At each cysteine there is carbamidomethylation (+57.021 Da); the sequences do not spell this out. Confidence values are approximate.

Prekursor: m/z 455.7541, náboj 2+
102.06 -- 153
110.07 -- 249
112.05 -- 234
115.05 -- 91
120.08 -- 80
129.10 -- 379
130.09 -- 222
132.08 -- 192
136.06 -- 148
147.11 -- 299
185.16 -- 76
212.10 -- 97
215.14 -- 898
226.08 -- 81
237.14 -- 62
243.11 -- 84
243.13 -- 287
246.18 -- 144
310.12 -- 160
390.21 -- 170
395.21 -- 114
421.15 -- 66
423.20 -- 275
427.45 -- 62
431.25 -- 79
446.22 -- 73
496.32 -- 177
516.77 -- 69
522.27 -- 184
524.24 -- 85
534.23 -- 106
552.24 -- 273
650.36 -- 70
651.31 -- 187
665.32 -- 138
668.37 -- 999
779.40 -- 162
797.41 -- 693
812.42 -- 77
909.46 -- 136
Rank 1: LEGDHLVK (confident, 99%)
Elemental formula: C40H67N11O13; Calculated monoisotopic mass: 909.4920 Da; Precursor mass error: +1.8 ppm; Intensity explained: 73%; Bonds covered: 6 of 7; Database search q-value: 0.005; Measured neutral mass: 909.494 Da
Assigned peaks: 147.11: y1 +K, 246.18: y2 +V, 496.32: y4 +HL, 668.37: y6 +GD, 797.41: y7 +E, 243.13: b2 +LE, 552.24: b5 +GDH, 665.32: b6 +L, 129.10: y1-H2O, 130.09: y1-NH3, 650.36: y6-H2O, 779.40: y7-H2O, 390.21: y7-H2O 2+, 534.23: b5-H2O, 215.14: a2, 524.24: a5, 310.12: int. GDH, 423.20: int. GDHL, 102.06: E immonium, 110.07: H immonium

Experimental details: Species listed for the study: Ramazzottius varieornatus and Hypsibius exemplaris. Sample conditions: material: storage cells; treatment: starved 48 h. The peptides result from digestion with trypsin. The spectra come from Orbitrap Exploris 480, and fragmentation was by HCD.